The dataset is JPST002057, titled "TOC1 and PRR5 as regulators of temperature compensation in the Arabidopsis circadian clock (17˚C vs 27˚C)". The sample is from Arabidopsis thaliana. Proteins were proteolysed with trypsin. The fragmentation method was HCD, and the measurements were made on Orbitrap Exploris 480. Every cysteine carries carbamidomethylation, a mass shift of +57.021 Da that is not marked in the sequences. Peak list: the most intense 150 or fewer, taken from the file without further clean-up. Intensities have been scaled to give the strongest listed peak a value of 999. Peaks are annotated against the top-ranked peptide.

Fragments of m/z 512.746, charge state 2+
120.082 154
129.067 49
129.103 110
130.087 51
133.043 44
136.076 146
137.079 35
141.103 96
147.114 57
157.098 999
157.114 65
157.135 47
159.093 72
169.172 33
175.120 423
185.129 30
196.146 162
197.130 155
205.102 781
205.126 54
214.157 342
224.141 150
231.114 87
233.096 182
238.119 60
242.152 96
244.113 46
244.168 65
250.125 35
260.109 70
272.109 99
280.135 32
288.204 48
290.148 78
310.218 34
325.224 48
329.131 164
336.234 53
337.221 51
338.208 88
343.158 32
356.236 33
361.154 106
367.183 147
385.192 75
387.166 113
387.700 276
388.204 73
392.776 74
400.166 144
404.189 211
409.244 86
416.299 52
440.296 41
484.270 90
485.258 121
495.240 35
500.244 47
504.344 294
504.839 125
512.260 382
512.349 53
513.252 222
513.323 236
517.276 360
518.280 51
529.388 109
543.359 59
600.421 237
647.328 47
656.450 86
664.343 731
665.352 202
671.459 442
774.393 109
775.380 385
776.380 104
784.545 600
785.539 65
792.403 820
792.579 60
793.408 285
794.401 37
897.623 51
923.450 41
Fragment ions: y1 +R 175.120; y2 +D 290.148; y3 +N 404.189; y4 +L 517.276; y5 +F 664.343; y6 +Q 792.403; y7 +M 923.450; b2 +TM 233.096; b3 +Q 361.154; y3-NH3 387.166; y4-NH3 500.244; y5-NH3 647.328; y6-H2O 774.393; y6-NH3 775.380; y6-H2O²⁺ 387.700; a2 205.102; internal MQ 260.109; imm. F 120.082; y6-H2O²⁺ 13C 388.204; y4 13C 518.280; y5 13C 665.352; y6-NH3 13C 776.380; y6 13C 793.408
Assignment: TMQFLNDR, 0.99
Modifications: none; Molecular formula: C43H69N13O14S; Explained intensity: 42%; Precursor neutral mass: 1023.477 Da; Peptide ends: one end was not made by the enzyme; Residues whose order the peaks leave open: none